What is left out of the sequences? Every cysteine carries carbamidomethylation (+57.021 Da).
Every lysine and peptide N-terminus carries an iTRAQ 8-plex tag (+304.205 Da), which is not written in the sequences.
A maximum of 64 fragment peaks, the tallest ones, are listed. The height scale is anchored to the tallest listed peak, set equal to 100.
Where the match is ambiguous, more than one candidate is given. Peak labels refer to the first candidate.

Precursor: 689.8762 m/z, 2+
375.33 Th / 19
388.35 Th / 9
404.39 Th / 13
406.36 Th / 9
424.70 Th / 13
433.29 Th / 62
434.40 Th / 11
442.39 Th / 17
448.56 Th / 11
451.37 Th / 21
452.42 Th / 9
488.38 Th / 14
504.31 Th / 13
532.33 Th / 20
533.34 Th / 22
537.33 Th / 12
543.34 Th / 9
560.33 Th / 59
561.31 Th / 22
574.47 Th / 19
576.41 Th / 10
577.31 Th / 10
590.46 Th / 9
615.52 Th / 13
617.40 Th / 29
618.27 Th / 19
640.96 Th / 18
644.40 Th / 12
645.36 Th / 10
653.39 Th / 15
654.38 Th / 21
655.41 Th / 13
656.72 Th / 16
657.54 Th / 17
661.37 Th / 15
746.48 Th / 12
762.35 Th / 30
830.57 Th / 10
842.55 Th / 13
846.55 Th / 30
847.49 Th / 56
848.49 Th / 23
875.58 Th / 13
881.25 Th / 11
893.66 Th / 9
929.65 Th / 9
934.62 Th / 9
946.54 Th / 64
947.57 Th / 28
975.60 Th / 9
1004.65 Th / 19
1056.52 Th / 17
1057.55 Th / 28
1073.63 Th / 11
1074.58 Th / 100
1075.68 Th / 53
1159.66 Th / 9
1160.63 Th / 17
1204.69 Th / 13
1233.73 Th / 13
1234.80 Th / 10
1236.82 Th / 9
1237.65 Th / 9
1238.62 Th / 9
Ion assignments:
375.33	y3 +AER
504.31	y4 +E
617.40	y5 +L
746.48	y6 +E
847.49	y7 +T
946.54	y8 +V
433.29	b1 +Q
532.33	b2 +V
762.35	b4 +TE
875.58	b5 +L
1004.65	b6 +E
1204.69	b8 +AE
615.52	b3-H2O
1057.55	b7-H2O
434.40	b1 13C
848.49	y7 13C
947.57	y8 13C
Interpretation: QVTELEAER
Match probability: 99%
Formula: C51[13C]7H99N16[15N]O21
Error: -2.0 ppm
Intensity explained: 36%
Backbone bonds with an ion: 7 of 8
Protein: TNFAIP3-interacting protein 1 (Tnip1, A6HEJ9)
Position in protein: 363-371
Measured neutral mass: 1377.738 Da
Order not shown by the fragments: A7-E8

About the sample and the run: The biological source of the sample is Rattus rattus. Recorded for this sample: material: INS-1E insulinoma cells; strain: INS-1E. Protease: trypsin. Fragmentation by CID; spectra measured on LTQ Orbitrap Velos. The fragment scans are low resolution (about ±0.5 m/z).